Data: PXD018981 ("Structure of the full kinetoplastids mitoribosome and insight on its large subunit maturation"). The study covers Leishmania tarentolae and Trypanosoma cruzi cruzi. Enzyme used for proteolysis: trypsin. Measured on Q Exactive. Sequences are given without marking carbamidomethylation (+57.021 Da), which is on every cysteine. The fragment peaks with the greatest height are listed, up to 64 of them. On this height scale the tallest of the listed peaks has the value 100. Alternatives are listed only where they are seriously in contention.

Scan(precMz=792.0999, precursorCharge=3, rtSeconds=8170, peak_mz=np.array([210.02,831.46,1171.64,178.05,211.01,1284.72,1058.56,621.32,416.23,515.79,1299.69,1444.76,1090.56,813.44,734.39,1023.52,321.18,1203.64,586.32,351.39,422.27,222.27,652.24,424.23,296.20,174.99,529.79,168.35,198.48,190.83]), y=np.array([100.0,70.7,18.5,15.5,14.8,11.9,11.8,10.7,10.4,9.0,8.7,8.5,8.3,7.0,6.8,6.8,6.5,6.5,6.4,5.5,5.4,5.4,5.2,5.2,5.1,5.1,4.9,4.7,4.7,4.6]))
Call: GLGDAFDRLLLLCVPLGKDSSK [90%]
PTMs: only the fixed ones; Theoretical neutral mass: 2373.2726 Da; Error: +2.2 ppm; Intensity explained: 50%; Organism: Trypanosoma cruzi; Measured neutral mass: 2373.278 Da; Order taken from the database: G1-L10, G17-D19, S20-K22
Interpreted peaks:
y_8	831.46
b_11	1171.64
b_12	1284.72
b_10	1058.56
y_6	621.32
y_8(2+)	416.23
y_12-NH3	1299.69
b_13	1444.76
y_10	1090.56
y_8-H2O	813.44
y_7	734.39
y_3	321.18
y_11	1203.64
b_11(2+)	586.32
b_10(2+)	529.79